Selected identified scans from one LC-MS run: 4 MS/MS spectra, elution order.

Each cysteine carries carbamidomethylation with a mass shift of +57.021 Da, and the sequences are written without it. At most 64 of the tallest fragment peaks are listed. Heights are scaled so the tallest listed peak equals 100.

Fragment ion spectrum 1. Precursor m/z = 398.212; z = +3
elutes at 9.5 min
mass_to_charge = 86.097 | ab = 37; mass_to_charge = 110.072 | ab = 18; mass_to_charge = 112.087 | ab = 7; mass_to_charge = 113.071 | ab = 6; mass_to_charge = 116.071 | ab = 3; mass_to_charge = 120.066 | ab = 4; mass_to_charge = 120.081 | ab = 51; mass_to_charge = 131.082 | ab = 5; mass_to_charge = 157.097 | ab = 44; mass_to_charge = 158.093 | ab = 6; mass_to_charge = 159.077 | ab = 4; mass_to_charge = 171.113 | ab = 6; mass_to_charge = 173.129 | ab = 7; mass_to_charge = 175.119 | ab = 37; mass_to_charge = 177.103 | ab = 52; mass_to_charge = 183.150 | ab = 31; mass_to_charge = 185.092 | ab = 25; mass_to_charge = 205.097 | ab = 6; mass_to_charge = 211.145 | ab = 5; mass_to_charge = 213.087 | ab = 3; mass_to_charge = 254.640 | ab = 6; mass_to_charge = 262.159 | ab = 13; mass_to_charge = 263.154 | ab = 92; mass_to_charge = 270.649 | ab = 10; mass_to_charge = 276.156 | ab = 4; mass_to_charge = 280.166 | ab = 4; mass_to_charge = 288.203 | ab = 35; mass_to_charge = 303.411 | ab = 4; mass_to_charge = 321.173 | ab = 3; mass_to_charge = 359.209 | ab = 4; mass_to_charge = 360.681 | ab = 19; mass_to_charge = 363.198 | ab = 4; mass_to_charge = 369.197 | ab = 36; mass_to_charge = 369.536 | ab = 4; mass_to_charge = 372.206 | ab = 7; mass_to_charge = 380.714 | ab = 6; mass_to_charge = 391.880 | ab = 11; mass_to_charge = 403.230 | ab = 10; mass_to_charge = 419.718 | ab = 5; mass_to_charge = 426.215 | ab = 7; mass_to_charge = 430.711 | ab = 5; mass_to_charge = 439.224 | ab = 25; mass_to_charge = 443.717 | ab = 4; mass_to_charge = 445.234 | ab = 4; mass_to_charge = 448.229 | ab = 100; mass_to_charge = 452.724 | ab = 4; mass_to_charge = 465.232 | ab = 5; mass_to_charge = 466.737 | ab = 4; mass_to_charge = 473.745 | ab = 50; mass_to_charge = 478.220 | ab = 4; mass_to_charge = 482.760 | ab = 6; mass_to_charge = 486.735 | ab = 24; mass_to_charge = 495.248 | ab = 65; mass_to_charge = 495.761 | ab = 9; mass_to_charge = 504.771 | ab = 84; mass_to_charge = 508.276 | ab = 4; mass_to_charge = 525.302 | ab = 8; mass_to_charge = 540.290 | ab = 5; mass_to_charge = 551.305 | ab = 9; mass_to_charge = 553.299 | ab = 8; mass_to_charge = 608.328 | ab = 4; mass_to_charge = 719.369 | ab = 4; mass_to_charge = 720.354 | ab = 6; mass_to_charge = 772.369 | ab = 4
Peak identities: 175.119 [y1], 525.302 [y4], 263.154 [y4^2], 369.197 [y6^2], 419.718 [y7^2], 448.229 [y8^2], 504.771 [y9^2], 185.092 [b2], 553.299 [b6], 158.093 [y1-17], 508.276 [y4-17], 254.640 [y4-17^2], 719.369 [y6-18], 720.354 [y6-17], 360.681 [y6-17^2], 439.224 [y8-18^2], 280.166 [b3-18], 157.097 [a2], 131.082 [GT-28 internal], 159.077 [GT internal], 171.113 [IG internal], 183.150 [PI-28 internal], 211.145 [PI internal], 213.087 [PD internal], 86.097 [immonium L/I], 110.072 [immonium H], 112.087 [immonium R-17]
Assignment: SPIGTPDGHRR (99%)
PTMs: none
Source protein: 50S ribosomal protein L30 (rpmD, A0A0S4KWD4)
Neutral mass: 1191.614 Da

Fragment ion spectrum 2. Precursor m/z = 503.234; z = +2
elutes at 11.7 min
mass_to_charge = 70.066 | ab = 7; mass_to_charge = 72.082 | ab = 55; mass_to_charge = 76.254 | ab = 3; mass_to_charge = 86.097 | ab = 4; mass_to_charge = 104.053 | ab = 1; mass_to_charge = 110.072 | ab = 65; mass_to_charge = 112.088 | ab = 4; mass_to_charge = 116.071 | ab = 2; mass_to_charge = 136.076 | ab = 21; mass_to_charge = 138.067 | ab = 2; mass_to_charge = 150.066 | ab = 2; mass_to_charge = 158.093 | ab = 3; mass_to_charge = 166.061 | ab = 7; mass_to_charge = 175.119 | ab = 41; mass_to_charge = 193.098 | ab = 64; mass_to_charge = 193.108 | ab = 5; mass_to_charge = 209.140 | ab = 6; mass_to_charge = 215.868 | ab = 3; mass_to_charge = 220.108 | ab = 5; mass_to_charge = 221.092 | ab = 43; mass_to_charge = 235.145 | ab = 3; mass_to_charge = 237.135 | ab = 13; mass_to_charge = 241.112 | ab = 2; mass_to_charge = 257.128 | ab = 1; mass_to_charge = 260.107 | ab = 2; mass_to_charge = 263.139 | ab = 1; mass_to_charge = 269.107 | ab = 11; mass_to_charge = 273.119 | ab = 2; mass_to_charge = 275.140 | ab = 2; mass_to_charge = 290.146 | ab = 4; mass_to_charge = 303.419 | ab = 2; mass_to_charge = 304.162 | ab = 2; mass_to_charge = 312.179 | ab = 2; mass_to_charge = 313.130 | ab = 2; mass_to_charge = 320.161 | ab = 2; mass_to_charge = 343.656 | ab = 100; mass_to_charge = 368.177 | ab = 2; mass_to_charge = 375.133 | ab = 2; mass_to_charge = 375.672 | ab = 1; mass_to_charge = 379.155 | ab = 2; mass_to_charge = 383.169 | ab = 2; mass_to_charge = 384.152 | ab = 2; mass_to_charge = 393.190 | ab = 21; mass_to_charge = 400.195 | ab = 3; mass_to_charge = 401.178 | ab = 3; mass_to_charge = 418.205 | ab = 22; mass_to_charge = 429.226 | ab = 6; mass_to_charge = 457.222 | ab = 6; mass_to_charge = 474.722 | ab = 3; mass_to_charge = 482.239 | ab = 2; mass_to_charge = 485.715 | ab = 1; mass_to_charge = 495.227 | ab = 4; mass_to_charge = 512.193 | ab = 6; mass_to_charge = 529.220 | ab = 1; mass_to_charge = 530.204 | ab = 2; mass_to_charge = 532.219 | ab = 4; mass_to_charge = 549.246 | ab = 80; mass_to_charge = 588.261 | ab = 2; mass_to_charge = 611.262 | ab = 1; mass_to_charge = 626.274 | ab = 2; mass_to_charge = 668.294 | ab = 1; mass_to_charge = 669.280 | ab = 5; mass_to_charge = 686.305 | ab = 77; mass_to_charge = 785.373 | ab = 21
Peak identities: 175.119 [y1], 290.146 [y2], 418.205 [y3], 549.246 [y4], 686.305 [y5], 343.656 [y5^2], 785.373 [y6], 393.190 [y6^2], 474.722 [y7^2], 221.092 [b2], 320.161 [b3], 457.222 [b4], 588.261 [b5], 158.093 [y1-17], 273.119 [y2-17], 400.195 [y3-18], 401.178 [y3-17], 532.219 [y4-17], 668.294 [y5-18], 669.280 [y5-17], 220.108 [b4-18^2], 193.098 [a2], 429.226 [a4], 209.140 [VH-28 internal], 235.145 [YV-28 internal], 237.135 [VH internal], 241.112 [HM-28 internal], 260.107 [MQ internal], 263.139 [YV internal], 269.107 [HM internal], 368.177 [VHM internal], 375.133 [MQD internal], 512.193 [HMQD internal], 72.082 [immonium V], 104.053 [immonium M], 110.072 [immonium H], 112.088 [immonium R-17], 136.076 [immonium Y]
Assignment: GYVHMQDR (99%)
PTMs: none
Source protein: 2-oxoglutarate:ferredoxin oxidoredutase alpha subunit (forA, A0A0S4KPW9)
Neutral mass: 1004.453 Da

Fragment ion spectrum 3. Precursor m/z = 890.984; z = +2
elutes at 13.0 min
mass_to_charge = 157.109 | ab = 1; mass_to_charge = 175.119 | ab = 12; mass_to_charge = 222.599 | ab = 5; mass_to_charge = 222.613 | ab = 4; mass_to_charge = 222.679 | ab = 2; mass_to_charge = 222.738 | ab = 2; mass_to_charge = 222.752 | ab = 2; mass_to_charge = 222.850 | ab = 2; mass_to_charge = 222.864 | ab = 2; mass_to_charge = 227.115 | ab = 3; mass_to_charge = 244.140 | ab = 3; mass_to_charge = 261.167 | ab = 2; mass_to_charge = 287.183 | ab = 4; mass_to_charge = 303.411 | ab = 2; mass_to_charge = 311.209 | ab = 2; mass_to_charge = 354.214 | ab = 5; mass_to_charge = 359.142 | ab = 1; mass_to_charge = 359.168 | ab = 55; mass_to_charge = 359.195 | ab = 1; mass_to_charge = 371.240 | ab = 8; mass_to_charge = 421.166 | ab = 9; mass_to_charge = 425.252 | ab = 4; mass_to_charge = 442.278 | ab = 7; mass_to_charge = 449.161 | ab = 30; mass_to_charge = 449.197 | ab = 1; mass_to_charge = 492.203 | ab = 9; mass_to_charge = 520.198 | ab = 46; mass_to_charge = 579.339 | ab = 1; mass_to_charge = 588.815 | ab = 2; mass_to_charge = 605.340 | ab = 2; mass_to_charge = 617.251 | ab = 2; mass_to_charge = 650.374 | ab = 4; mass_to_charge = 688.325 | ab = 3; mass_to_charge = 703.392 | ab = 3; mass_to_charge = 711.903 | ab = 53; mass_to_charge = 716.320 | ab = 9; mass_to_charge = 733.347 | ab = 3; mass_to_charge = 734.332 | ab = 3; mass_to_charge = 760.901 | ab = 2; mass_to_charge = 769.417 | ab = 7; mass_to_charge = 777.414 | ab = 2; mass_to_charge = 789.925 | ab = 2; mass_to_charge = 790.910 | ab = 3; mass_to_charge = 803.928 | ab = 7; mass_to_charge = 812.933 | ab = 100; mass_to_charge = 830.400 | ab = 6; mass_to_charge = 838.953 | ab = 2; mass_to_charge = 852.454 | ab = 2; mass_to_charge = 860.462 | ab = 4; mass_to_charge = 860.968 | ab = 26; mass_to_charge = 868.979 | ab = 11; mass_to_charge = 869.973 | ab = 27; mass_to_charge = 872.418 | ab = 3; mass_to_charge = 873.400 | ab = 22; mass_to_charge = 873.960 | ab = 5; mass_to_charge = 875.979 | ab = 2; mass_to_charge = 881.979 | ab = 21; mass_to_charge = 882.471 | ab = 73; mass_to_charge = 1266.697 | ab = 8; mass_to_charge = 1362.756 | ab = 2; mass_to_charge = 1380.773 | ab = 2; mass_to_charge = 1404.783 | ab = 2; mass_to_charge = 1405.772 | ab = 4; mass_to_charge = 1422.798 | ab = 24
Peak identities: 175.119 [y1], 442.278 [y4], 605.340 [y5], 1422.798 [y12], 711.903 [y12^2], 769.417 [y13^2], 244.140 [b2], 359.168 [b3], 588.815 [b10^2], 803.928 [b14^2], 157.109 [y1-18], 425.252 [y4-17], 1404.783 [y12-18], 1405.772 [y12-17], 703.392 [y12-17^2], 760.901 [y13-17^2], 838.953 [y14-17^2], 227.115 [b2-17], 881.979 [precursor-18^2], 882.471 [precursor-17^2]
Assignment: SRDPQTHVVRYPVAR (90%)
PTMs: none
Source protein: Uncharacterized protein (NITINOP_0616, A0A0S4KMK7)
Neutral mass: 1779.953 Da

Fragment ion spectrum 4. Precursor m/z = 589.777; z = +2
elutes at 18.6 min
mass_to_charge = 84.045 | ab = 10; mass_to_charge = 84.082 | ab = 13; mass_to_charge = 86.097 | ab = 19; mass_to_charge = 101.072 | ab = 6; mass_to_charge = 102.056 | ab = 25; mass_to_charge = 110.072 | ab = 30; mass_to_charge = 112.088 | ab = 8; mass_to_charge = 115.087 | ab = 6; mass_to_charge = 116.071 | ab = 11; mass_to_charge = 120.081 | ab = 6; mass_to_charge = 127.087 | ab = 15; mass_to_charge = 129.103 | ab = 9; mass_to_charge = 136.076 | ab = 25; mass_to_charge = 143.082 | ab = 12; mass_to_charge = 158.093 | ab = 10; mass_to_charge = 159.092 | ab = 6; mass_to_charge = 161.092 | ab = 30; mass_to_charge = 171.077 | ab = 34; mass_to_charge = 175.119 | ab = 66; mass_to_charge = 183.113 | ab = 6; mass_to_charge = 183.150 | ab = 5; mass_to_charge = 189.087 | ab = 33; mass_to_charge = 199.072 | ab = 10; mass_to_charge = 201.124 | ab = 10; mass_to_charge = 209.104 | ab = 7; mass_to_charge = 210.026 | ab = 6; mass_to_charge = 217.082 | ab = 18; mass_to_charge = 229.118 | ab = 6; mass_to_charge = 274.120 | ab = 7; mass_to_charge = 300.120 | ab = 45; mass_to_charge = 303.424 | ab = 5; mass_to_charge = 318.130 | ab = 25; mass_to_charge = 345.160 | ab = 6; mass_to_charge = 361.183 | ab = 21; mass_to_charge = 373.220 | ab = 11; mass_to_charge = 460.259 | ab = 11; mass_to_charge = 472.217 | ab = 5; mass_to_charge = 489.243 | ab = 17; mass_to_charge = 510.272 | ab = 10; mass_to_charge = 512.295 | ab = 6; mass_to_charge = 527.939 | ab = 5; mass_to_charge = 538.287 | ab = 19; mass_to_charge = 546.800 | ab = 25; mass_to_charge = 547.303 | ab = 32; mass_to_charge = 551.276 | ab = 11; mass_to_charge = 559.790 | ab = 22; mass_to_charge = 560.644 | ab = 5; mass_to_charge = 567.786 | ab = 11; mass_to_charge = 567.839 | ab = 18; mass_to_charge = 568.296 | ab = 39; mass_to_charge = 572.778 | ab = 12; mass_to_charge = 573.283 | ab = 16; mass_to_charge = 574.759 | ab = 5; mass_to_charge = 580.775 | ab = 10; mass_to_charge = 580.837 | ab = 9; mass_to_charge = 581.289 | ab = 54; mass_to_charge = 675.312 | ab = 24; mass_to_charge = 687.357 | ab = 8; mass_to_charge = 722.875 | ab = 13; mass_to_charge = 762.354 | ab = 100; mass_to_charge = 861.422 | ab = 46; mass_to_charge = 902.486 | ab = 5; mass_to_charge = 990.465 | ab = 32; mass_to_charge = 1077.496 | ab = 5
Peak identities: 175.119 [y1], 361.183 [y3], 489.243 [y4], 762.354 [y6], 861.422 [y7], 990.465 [y8], 1077.496 [y9], 189.087 [b2], 318.130 [b3], 158.093 [y1-17], 472.217 [y4-17], 171.077 [b2-18], 300.120 [b3-18], 161.092 [a2], 580.775 [precursor-18^2], 199.072 [SE-18 internal], 201.124 [EV-28 internal], 217.082 [SE internal], 229.118 [EV internal], 274.120 [SW internal], 84.045 [immonium E-18], 101.072 [immonium Q], 102.056 [immonium E], 112.088 [immonium R-17], 159.092 [immonium W]
Assignment: TSEVSWQGER (99%)
PTMs: none
Source protein: Putative Type IV pilin PilA (NITINOP_2648, A0A0S4KZ05)
Neutral mass: 1177.539 Da

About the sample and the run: Species: Candidatus Nitrospira inopinata. Proteomics of the comammox bacterium Nitrospira inopinata grown on guanidine or ammonium as sole substrate. The design compares protein expression between the two substrate treatments, with replicate cultures. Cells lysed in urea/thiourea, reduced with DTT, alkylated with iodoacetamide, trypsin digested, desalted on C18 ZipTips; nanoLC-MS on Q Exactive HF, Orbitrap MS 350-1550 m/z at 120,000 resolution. Protease for the digest: trypsin. Acquisition: HCD on Q Exactive HF.